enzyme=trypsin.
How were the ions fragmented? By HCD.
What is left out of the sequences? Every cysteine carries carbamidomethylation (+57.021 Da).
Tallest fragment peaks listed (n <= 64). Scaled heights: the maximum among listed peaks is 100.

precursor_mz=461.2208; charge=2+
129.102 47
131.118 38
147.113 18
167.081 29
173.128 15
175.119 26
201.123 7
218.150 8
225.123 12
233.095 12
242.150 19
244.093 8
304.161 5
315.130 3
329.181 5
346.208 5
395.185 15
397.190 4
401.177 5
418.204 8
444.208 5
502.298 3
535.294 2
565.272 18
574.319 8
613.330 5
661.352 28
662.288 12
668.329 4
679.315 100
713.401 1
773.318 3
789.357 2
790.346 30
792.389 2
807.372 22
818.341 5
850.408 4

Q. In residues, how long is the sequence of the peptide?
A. It contains 8 residues.

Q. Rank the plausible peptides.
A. EMSIDQAK
Confidence in the match: 99%

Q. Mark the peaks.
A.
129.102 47 y(1)-H2O
131.118 38 unknown
147.113 18 y(1)
167.081 29 unknown
173.128 15 unknown
175.119 26 unknown
201.123 7 y(2)-NH3
218.150 8 y(2)
225.123 12 unknown
233.095 12 a(2)
242.150 19 unknown
244.093 8 unknown
304.161 5 unknown
315.130 3 unknown
329.181 5 y(3)-NH3
346.208 5 y(3)
395.185 15 unknown
397.190 4 unknown
401.177 5 unknown
418.204 8 unknown
444.208 5 y(4)-NH3
502.298 3 unknown
535.294 2 unknown
565.272 18 unknown
574.319 8 y(5)
613.330 5 unknown
661.352 28 y(6)
662.288 12 unknown
668.329 4 unknown
679.315 100 unknown
713.401 1 unknown
773.318 3 unknown
789.357 2 unknown
790.346 30 unknown
792.389 2 y(7)
807.372 22 unknown
818.341 5 unknown
850.408 4 unknown

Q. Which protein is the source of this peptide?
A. Solute carrier family 12 member 2 (SLC12A2, P55011), residues 834 to 841.

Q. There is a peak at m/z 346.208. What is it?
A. m/z 346.208 = y(3); the last 3 residues (QAK), charge 1+.

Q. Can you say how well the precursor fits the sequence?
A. The theoretical m/z is 461.2209, which gives an error of -0.3 ppm.

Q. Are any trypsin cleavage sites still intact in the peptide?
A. No missed cleavages.